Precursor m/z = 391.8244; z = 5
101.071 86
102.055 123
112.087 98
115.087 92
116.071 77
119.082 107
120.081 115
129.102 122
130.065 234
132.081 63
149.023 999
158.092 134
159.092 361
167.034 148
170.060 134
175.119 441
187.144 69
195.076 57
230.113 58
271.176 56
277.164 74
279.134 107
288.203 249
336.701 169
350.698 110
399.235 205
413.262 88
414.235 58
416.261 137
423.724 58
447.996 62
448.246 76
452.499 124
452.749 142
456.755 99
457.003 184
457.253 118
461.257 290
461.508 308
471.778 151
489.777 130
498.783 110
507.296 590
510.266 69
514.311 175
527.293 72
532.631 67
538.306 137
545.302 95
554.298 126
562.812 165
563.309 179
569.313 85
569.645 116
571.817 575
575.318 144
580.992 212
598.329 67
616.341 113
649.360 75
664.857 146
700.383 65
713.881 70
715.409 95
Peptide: ITQRKWEAARVAEQLR
Match confidence: 99%
Formula: C85H143N29O24; Calculated mass: 1954.0861 Da; Precursor error: -0.2 ppm; Precursor neutral mass: 1954.086 Da
Explained peaks:
y9++	507.296
y10++	571.817
y1+	175.119
imm W	159.092
y2+	288.203
y14+++	580.992
y3-NH3+	399.235
y10-NH3++	563.309
internal-TQRK	514.311
y10-H2O++	562.812
y8++	471.778
y11++	664.857
y13+++	538.306
y3+	416.261
y1-NH3+	158.092
imm E	102.055
y5+	616.341
y9-NH3++	498.783
imm R-NH3	112.087
y6+	715.409
y4+	545.302
internal-QRK	413.262
imm Q	101.071
y4-H2O+	527.293
a2+	187.144
y5-H2O+	598.329
internal-TQ	230.113
b10+++	414.235
y2-NH3+	271.176

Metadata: organism=Homo sapiens. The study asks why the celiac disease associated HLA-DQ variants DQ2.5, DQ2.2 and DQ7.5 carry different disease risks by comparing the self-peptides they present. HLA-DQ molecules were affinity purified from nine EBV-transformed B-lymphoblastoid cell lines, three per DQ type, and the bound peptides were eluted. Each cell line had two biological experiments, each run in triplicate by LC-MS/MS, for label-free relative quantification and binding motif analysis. Recorded for this sample: strain: EBV-transformed B-lymphoblastoid cell line; material: cells; medium: RPMI with 10% fetal calf serum; extract: HLA-DQ bound peptides, anti-DQ affinity purification and acid elution; method: nano-LC C18, Q Exactive data-dependent acquisition, positive mode. Precursor fragmentation: HCD.